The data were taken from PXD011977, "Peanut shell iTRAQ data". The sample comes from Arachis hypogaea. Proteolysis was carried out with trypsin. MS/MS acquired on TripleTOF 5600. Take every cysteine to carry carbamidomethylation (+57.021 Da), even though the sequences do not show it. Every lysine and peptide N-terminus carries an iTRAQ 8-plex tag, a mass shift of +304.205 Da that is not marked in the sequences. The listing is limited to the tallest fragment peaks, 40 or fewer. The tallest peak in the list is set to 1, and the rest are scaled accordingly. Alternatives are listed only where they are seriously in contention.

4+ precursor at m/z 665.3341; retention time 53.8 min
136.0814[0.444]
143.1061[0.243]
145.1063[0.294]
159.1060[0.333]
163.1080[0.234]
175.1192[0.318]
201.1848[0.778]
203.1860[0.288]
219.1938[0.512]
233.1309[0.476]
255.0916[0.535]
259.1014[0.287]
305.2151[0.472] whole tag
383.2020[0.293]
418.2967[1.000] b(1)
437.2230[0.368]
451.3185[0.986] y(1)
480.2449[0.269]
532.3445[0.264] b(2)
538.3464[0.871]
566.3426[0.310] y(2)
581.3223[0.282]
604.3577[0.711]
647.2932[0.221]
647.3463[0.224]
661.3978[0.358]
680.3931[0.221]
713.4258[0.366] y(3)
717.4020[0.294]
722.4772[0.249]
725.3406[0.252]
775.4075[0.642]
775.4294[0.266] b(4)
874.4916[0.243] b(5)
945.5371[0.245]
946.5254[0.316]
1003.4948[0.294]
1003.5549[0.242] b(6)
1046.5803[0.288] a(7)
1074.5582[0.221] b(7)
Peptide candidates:
1. INENVEAPYGFMEFFDK 99%
PTMs: only the fixed ones | Molecular formula: C109[13C]14H180N26[15N]2O35S | Cleavages seen: 9 of 16 | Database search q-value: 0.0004 | Protein: Bet v I/Major latex protein domain-containing protein (Ahy_A07g031745, A0A445C4W0) | Residues: 124-140 | Taxon: Arachis hypogaea | Measured neutral mass: 2657.307 Da | Residues the ladder does not order: E3-N4, P8-F14